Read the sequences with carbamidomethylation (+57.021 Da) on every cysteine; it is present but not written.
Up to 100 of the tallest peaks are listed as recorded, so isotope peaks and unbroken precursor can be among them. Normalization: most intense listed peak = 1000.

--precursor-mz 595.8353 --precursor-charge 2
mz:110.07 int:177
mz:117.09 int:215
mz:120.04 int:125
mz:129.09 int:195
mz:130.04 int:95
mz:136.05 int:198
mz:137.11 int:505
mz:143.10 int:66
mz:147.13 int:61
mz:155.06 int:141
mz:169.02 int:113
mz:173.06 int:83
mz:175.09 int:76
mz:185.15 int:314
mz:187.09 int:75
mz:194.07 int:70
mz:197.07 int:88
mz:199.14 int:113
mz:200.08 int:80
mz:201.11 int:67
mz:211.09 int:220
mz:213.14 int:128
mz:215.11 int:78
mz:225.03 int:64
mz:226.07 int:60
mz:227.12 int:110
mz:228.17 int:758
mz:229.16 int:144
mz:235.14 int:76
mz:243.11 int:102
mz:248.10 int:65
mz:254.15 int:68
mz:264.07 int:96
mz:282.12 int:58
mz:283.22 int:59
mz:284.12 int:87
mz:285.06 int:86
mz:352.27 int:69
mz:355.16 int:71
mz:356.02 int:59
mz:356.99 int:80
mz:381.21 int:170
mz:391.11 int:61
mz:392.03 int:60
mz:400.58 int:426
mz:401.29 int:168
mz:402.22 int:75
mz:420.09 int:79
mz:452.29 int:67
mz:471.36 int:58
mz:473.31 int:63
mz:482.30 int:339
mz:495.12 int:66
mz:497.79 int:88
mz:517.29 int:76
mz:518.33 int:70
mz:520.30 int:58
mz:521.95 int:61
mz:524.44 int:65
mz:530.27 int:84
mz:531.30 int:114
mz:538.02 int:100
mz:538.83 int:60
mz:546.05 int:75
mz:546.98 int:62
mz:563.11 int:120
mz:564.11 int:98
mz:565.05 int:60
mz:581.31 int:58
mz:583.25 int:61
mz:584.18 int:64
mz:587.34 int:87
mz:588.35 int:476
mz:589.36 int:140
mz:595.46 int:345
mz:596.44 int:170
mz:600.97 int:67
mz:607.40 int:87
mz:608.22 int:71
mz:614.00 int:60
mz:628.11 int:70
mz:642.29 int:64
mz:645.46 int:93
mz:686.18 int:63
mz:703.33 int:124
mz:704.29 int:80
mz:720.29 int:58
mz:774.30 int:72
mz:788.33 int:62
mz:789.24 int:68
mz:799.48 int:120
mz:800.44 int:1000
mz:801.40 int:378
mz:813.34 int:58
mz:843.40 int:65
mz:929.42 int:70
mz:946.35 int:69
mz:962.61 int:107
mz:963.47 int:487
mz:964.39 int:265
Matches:
1) VQYPDAK(+8.01)PVR(+10.01) - very high
Modified residues: a heavy SILAC label on K7 and a heavy SILAC label on R10; Elemental formula: C41[13C]12H85N9[15N]6O15; Calculated monoisotopic mass: 1189.6574 Da; Explained intensity: 42%; Backbone bonds with an ion: 8 of 9; Taxon: Homo sapiens; Neutral mass: 1189.656 Da; Residues whose order the peaks leave open: V1-Q2
Assigned peaks: {"136.05": "imm. Y", "185.15": "y1", "211.09": "b2-NH3", "228.17": "b2", "284.12": "y2", "381.21": "y3", "391.11": "b3", "400.58": "y7^2", "482.30": "y8^2", "517.29": "y4", "588.35": "y5", "589.36": "y5 isotope", "703.33": "y6", "800.44": "y7", "801.40": "y7 isotope", "963.47": "y8", "964.39": "y8 isotope"}

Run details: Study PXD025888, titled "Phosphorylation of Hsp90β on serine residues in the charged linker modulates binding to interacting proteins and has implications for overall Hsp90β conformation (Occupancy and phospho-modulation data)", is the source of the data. The sample was sourced from Homo sapiens. The experiment used Orbitrap Fusion as its mass spectrometer. Low-resolution MS/MS; allow 0.5 m/z on fragment masses.